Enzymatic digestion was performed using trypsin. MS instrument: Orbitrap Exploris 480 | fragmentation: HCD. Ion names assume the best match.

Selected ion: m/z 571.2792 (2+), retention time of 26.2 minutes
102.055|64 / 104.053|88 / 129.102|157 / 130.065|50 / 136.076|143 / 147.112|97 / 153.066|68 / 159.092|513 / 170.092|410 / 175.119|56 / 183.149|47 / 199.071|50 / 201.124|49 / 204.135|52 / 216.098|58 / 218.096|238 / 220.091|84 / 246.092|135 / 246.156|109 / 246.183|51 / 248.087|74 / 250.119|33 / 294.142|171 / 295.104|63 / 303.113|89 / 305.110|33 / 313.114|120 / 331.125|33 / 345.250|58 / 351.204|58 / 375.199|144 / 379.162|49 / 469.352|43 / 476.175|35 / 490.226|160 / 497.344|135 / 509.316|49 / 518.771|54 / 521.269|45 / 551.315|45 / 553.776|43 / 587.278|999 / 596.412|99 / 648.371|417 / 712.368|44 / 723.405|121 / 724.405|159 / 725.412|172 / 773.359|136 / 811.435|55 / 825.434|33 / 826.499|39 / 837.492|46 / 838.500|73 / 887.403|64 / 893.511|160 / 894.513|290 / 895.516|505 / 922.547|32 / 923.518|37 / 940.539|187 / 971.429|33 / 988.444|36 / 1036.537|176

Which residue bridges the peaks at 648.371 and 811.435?
A residue mass of 163.063, that of tyrosine (Y), matches the observed gap of 163.064.

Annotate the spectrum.
147.112 [y1], 204.135 [y2], 351.204 [y3], 551.315 [y5], 648.371 [y6], 811.435 [y7], 331.125 [b3], 129.102 [y1-H2O], 199.071 [b2-H2O], 313.114 [b3-H2O], 476.175 [b4-H2O], 773.359 [b7-H2O], 102.055 [a1], 136.076 [imm. Y]

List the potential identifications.
ESNYPLSFGK
Estimated probability: 0.99
Apparently also in the isolation window: KIVGVVETNWPDEAR, charge 3, m/z 571.64; its peaks: 175.119 [y1], 246.156 [y2], 375.199 [y3], 490.226 [y4], 497.344 [b5], 587.278 [y5], 596.412 [b6], 826.499 [b8], 887.403 [y7], 988.444 [y8]